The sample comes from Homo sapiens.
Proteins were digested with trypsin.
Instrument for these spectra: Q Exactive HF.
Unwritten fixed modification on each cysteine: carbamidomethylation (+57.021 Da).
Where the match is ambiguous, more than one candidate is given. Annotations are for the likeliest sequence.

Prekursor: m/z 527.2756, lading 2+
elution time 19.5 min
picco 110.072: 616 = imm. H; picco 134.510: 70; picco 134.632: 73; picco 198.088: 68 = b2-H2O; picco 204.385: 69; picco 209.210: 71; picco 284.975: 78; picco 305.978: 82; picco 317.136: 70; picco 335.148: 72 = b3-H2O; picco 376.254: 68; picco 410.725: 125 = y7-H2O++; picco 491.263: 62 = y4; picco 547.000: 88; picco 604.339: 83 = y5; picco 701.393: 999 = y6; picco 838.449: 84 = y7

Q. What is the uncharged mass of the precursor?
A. 1052.537 Da, where the mass equals 2 times (m/z − 1.00728).

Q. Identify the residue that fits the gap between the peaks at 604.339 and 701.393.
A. A difference of 97.054 is observed; it matches proline (P), residue mass 97.053.

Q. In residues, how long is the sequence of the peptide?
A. 9 residues in total.

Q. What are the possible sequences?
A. {"QSHPLTQSR": 0.99}

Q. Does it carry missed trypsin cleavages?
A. No missed sites.

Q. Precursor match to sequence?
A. The mass error is +0.3 ppm, as the calculated m/z is 527.2754.

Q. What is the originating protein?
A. Tensin-1 (TNS1, Q9HBL0), residues 880 to 888.

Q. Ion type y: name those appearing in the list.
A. y4, y5, y6 and y7.